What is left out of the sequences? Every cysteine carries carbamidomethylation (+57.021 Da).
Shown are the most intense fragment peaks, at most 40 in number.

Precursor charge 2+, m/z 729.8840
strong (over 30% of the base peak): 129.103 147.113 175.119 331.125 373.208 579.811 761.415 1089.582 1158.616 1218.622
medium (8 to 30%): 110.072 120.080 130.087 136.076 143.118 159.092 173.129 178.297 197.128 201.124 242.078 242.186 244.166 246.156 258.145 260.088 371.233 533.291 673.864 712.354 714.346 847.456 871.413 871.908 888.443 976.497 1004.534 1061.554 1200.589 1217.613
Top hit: VNSPGGSVSASEVIR
Estimated probability: 0.90
Chemical formula: C60H103N19O23
Calculated monoisotopic mass: 1457.7474 Da
Mass error: +4.1 ppm
Explained intensity: 19%
Bond coverage: 5 of 14
Order not fixed by the main ion series: V1-S3, G6-V8, S9-I14
Explained peaks: y1 (175.119) | y7 (761.415) | y10 (1004.534) | y11 (1061.554) | y12 (1158.616) | y12++ (579.811)

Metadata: Protease: trypsin. Note that the data were acquired on Orbitrap Fusion Lumos with HCD fragmentation.